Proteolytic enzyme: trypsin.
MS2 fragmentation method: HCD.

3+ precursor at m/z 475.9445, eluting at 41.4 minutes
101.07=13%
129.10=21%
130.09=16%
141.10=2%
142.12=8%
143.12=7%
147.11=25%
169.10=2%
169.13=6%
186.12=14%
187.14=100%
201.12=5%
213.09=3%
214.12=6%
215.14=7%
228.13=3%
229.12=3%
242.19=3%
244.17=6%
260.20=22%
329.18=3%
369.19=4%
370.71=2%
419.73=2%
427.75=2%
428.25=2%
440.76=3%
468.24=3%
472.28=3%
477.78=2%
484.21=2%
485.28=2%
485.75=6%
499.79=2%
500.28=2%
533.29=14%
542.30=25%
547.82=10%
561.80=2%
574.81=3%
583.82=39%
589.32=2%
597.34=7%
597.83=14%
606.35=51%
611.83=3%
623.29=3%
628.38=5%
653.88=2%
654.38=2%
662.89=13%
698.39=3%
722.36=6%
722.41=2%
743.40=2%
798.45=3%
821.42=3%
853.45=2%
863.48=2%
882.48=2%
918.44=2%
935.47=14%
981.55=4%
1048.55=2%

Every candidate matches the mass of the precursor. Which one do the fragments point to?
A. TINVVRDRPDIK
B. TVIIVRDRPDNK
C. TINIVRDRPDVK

(A)
Ion matches (b and y): 14 for A, 3 for B and 5 for C.

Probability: 0.99
Fragment ions: y1-H2O at 129.10, y1-NH3 at 130.09, y1 at 147.11, internal NV-CO at 186.12, a2 at 187.14, internal DI-CO at 201.12, internal PD at 213.09, internal NV at 214.12, b2 at 215.14, internal IN at 228.13, internal DI at 229.12, y2-H2O at 242.19, y2 at 260.20, b3 at 329.18, internal DRP at 369.19, b4 at 428.25, y4 at 472.28, b8^2 at 477.78, internal DRPD at 484.21, y8^2 at 499.79, b10-H2O^2 at 574.81, b10^2 at 583.82, y10-H2O^2 at 597.34, y10-NH3^2 at 597.83, y10^2 at 606.35, y5 at 628.38, y11-H2O^2 at 653.88, y11-NH3^2 at 654.38, y11^2 at 662.89, y6 at 743.40, b7 at 798.45, y7-NH3 at 882.48, y8-NH3 at 981.55